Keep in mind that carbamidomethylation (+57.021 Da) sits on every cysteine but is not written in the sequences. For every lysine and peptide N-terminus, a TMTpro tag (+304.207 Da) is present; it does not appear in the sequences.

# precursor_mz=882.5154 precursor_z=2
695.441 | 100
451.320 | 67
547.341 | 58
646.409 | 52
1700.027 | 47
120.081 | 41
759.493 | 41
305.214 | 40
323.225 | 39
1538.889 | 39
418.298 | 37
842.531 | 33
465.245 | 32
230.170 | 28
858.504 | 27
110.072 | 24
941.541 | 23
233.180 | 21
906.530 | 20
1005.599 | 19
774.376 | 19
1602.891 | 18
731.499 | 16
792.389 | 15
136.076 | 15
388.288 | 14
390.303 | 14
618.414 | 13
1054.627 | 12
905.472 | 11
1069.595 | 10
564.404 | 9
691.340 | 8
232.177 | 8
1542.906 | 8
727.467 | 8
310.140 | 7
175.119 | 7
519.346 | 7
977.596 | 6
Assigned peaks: y1 at 451.320, y3 at 695.441, y4 at 858.504, b1 at 418.298, b2 at 547.341, b3 at 646.409, b4 at 759.493, b5 at 906.530, b6 at 1069.595, y5-CH4SO at 941.541, y6-CH4SO at 1054.627, b5-CH4SO at 842.531, b6-CH4SO at 1005.599, a1 at 390.303, a2 at 519.346, a3 at 618.414, a4 at 731.499, F immonium at 120.081, Y immonium at 136.076, tag ion at 305.214
Candidate: LEVIM[Oxidation]YPFK
Estimated probability: 99%
Chemical formula: C72[13C]14H136N12[15N]4O20S
Calculated mass: 1763.0189 Da
Mass error: -1.5 ppm
Intensity explained: 64%
Bonds covered: 7 of 8
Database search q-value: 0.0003
Protein: Selenoprotein N (SELENON, A0A9F2RAS7)
Protein positions: 331-339
Protein's organism: Python bivittatus
Neutral mass: 1763.016 Da

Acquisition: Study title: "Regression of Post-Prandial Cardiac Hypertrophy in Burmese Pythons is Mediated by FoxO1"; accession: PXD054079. This sample is of Python bivittatus origin. Digestion of the proteins employed trypsin. Instrument: Q Exactive HF-X. Fragment peaks have been charge-reduced to 1+ wherever their charge could be determined.